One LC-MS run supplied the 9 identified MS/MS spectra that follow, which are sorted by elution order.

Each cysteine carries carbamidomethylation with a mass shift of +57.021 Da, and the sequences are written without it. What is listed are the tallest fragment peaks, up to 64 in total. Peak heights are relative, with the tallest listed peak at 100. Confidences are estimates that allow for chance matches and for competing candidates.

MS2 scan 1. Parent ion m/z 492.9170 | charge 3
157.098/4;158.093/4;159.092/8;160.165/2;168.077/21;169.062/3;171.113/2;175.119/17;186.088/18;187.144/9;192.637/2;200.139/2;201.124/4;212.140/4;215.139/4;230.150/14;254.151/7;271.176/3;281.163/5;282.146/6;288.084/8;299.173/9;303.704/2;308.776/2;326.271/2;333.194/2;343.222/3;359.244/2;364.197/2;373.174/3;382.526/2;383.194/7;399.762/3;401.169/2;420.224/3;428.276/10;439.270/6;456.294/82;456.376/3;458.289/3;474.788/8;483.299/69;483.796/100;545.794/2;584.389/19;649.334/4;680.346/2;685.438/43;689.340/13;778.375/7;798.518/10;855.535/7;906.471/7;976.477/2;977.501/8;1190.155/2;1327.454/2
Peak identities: 333.19 y2 +WK | 420.22 y3 +S | 649.33 y5 +TQ | 778.38 y6 +E | 906.47 y7 +K | 977.50 y8 +A | 545.79 y9++ +I | 689.34 y12++ +GDD | 157.10 b2 +VG | 159.09 imm W
Proposed peptide: VGDDIAKETQSWK, 0.90
Elemental formula: C64H101N17O23 | Intensity explained: 10% | Residues the ladder does not order: T9-Q10, W12-K13

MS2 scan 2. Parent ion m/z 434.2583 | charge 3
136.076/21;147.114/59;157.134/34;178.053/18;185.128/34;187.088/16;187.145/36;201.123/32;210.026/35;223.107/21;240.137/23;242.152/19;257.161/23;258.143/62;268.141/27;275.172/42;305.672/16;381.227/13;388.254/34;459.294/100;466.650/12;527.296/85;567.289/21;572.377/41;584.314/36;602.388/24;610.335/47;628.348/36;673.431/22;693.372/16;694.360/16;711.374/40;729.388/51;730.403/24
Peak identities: 147.11 y1 +K | 275.17 y2 +Q | 388.25 y3 +L | 459.29 y4 +A | 572.38 y5 +L | 673.43 y6 +T | 527.30 b4 | 628.35 b5 +T | 729.39 b6 +T | 257.16 y2-H2O | 258.14 y2-NH3 | 268.14 b2-NH3 | 381.23 b3-NH3 | 610.34 b5-H2O | 305.67 b5-H2O++ | 711.37 b6-H2O | 157.13 internal LA-CO | 185.13 internal LA | 242.15 internal LQ
Proposed peptide: QRLETTLALQK, 0.99
Elemental formula: C56H101N17O18 | Intensity explained: 69% | Residues the ladder does not order: Q1-E4

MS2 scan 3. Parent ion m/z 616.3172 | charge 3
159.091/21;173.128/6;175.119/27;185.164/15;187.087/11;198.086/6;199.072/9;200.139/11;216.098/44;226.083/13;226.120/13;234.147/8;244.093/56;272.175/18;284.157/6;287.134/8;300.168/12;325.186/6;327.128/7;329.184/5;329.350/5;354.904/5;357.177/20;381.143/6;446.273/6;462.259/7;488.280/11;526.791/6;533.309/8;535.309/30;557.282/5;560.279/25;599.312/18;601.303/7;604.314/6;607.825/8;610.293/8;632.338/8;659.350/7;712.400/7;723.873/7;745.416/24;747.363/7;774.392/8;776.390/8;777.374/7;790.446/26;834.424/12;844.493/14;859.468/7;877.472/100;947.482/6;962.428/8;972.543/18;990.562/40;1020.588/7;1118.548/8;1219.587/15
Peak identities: 632.34 y5 | 747.36 y6 +D | 947.48 y8 +LS | 1118.55 y10 +GN | 1219.59 y11 +T | 610.29 y11++ | 723.87 y13++ +NI | 774.39 y14++ +T | 300.17 b2 +IW | 601.30 y11-H2O++ | 272.18 a2 | 159.09 imm W
Proposed peptide: IWTNITGNLSDKENNK, 0.90
Elemental formula: C79H127N23O28 | Intensity explained: 15% | Residues the ladder does not order: I1-W2, N4-I5, G7-N8, L9-S10, K12-K16

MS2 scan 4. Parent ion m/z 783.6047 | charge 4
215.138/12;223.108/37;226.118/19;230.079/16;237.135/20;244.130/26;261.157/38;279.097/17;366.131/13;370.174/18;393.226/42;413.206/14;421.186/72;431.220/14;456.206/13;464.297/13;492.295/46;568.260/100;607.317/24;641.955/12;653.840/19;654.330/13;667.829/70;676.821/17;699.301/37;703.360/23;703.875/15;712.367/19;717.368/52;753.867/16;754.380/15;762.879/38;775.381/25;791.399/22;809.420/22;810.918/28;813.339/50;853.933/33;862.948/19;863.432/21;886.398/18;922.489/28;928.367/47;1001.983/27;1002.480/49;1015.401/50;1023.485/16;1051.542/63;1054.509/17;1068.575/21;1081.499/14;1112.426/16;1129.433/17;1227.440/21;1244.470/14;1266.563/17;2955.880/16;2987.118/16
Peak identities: 261.16 y2 +NK | 421.19 y3 +C | 568.26 y4 +F | 699.30 y5 +M | 813.34 y6 +N | 928.37 y7 +D | 1015.40 y8 +S | 1129.43 y9 +N | 1244.47 y10 +D | 393.23 b4 | 492.30 b5 +V | 607.32 b6 +D | 809.42 b8 +TT | 922.49 b9 +L | 1051.54 b10 +E | 712.37 b13++ +KED | 762.88 b14++ +T | 862.95 b16++ +LS | 1001.98 b18++ +YD | 244.13 y2-NH3 | 1112.43 y9-NH3 | 1227.44 y10-NH3 | 791.40 b8-H2O | 703.36 b13-H2O++ | 753.87 b14-H2O++ | 754.38 b14-NH3++ | 810.92 b15-NH3++ | 853.93 b16-H2O++ | 464.30 a5 | 215.14 internal TL | 230.08 internal DN | 237.14 internal VH | 279.10 internal YD | 366.13 internal SYD | 1002.48 b18++ 13C
Proposed peptide: GVVHVDTTLEKEDTLSYDNSDNMFCNK, 0.99
Elemental formula: C131H203N35O50S2 | Intensity explained: 69% | Residues the ladder does not order: G1-H4, K11-D13, L15-S16, N26-K27

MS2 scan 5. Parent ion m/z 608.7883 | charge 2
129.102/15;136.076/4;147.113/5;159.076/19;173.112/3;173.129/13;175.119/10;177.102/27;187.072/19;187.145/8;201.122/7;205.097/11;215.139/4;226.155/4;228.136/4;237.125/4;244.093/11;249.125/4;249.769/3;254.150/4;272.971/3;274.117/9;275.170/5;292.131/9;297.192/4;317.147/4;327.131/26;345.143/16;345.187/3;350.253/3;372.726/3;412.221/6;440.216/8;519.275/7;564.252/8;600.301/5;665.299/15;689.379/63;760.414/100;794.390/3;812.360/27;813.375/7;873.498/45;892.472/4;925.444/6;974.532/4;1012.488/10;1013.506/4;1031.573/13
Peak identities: 147.11 y1 +K | 275.17 y2 +Q | 564.25 y4 +CE | 665.30 y5 +T | 812.36 y6 +F | 925.44 y7 +I | 1012.49 y8 +S | 205.10 b2 +GF | 292.13 b3 +S | 813.38 b7 | 129.10 y1-H2O | 274.12 b3-H2O | 177.10 a2
Proposed peptide: GFSIFTCEQK, 0.99
Elemental formula: C54H81N13O17S | Intensity explained: 26% | Residues the ladder does not order: G1-F2

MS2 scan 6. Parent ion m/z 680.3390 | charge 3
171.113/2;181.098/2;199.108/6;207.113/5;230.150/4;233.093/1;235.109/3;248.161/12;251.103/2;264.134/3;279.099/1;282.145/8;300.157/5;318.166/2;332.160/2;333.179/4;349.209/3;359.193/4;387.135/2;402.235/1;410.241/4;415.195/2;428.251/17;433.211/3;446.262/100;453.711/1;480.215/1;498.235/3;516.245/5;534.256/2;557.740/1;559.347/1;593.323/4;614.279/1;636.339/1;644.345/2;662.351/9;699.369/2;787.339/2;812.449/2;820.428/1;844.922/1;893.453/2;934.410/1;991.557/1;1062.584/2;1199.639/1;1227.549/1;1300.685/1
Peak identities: 480.22 y4 | 820.43 y7 +NII | 1227.55 y10 +YDE | 614.28 y10++ | 699.37 b6 | 812.45 b7 +L
Proposed peptide: KIDNLDLYDENIIDSMK, 0.90
Elemental formula: C88H143N21O32S | Intensity explained: 3% | Residues the ladder does not order: K1-D6, Y8-E10, N11-I13, D14-K17
Looks chimeric with: YDSVHGQFPCEVTHADGFLLIGEK/4 at m/z 680.58, with 279.10 b2 | 333.18 y3 | 446.26 y4 | 559.35 y5 | 787.34 b7 | 934.41 b8 | 1062.58 y10 | 1199.64 y11 | 1300.69 y12

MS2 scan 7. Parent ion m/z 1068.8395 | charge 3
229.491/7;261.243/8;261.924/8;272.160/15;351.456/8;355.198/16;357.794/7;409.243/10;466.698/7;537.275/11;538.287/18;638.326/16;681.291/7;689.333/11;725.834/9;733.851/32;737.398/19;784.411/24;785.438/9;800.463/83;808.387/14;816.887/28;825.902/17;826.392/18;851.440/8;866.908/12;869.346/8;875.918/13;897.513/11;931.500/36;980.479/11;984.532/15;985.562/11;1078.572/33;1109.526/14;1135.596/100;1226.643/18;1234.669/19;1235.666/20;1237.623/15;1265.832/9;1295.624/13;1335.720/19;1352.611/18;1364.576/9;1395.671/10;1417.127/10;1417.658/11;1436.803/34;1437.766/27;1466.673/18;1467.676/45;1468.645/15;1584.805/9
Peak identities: 409.24 y3 +YVK | 538.29 y4 +E | 784.41 y6 +FV | 897.51 y7 +I | 984.53 y8 +S | 1226.64 y10 +NQ | 272.16 b3 +TGI | 355.20 b4-H2O
Proposed peptide: TGITEDNYNDRLNDEDINQSIFVEYVK, 0.90
Elemental formula: C138H210N36O52 | Intensity explained: 13% | Residues the ladder does not order: T1-I3, T4-I17, N18-Q19, F22-V23, Y25-K27
Looks chimeric with: HQGTITVNEEGTQATTVTTVGFMPLSTQVR/3 at m/z 1068.54, with 537.28 b5 | 638.33 b6 | 737.40 b7 | 800.46 y7 | 851.44 b8 | 931.50 y8 | 980.48 b9 | 1078.57 y9 | 1109.53 b10 | 1135.60 y10

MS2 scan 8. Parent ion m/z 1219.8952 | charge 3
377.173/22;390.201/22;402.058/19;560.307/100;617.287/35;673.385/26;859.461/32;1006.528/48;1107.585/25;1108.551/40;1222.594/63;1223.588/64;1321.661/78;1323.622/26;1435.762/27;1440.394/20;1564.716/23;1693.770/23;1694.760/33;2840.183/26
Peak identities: 390.20 y3 +NEK | 560.31 y5 +GL | 673.39 y6 +L | 859.46 y8 +DA | 1006.53 y9 +F | 1107.59 y10 +T | 1222.59 y11 +D | 1321.66 y12 +V | 617.29 b5 | 1564.72 b13 | 1223.59 y11 13C
Proposed peptide: (+42.01)-STKEETFNNENDIEGNTEEIVDTFDALGLNEK, 0.90
Elemental formula: C154H237N39O64 | Intensity explained: 69% | Residues the ladder does not order: S1-E5, T6-I13, E14-I20, D25-A26, G28-L29, N30-K32

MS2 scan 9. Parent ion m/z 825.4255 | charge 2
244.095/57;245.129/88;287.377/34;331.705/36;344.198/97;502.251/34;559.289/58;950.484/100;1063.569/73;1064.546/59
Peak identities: 559.29 y7 | 950.48 y10 +FML | 1063.57 y11 +I | 244.10 b2 +DQ | 245.13 internal PF | 344.20 internal PFV
Proposed peptide: DQPFVIFMLGGPGSGK, 0.90
Elemental formula: C76H116N18O21S | Intensity explained: 74% | Residues the ladder does not order: D1-Q2, P3-V5, F7-L9, G10-K16

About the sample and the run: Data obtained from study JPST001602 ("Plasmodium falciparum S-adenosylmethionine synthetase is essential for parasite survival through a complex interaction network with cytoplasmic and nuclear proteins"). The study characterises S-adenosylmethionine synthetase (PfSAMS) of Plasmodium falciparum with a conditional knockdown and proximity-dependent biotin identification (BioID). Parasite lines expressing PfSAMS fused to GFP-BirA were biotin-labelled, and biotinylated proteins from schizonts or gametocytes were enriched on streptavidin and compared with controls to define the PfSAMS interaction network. The sample: organism: Plasmodium falciparum; strain: NF54; extract: streptavidin pull-down of biotinylated proteins; method: nanoLC-MS/MS Orbitrap Exploris 480 DDA positive mode. Peptides were produced with trypsin as the protease. Fragmentation used: HCD.